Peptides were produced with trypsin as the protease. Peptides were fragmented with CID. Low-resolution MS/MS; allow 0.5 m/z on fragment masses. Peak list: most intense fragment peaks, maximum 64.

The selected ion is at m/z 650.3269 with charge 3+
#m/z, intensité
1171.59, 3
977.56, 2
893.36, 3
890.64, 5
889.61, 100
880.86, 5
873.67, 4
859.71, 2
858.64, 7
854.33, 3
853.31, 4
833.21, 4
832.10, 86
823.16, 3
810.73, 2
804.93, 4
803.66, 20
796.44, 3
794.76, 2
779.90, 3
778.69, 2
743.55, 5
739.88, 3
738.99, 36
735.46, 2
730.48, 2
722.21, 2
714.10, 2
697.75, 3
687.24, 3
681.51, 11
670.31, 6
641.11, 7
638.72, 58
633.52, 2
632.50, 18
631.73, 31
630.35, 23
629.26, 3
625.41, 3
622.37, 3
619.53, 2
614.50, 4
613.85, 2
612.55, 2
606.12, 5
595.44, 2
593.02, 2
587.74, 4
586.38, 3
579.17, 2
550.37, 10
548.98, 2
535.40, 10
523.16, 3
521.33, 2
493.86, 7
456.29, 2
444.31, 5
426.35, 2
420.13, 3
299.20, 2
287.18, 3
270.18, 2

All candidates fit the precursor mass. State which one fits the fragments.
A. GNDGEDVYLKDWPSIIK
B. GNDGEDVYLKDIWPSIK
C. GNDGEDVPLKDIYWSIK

Candidate B. The b and y ions that match come to 13 for A, 15 for B and 9 for C.

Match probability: 0.99
Explained peaks: 287.18 [b3+] | 444.31 [y4+] | 493.86 [y8++] | 550.37 [y9++] | 630.35 [y5+] | 631.73 [y10++ or y16+++] | 670.31 [b7-NH3+] | 681.51 [y11++] | 687.24 [b7+] | 738.99 [y12++] | 743.55 [y6+] | 803.66 [y13++] | 832.10 [y14++] | 858.64 [y7+] | 859.71 [y7+ 13C] | 889.61 [y15++]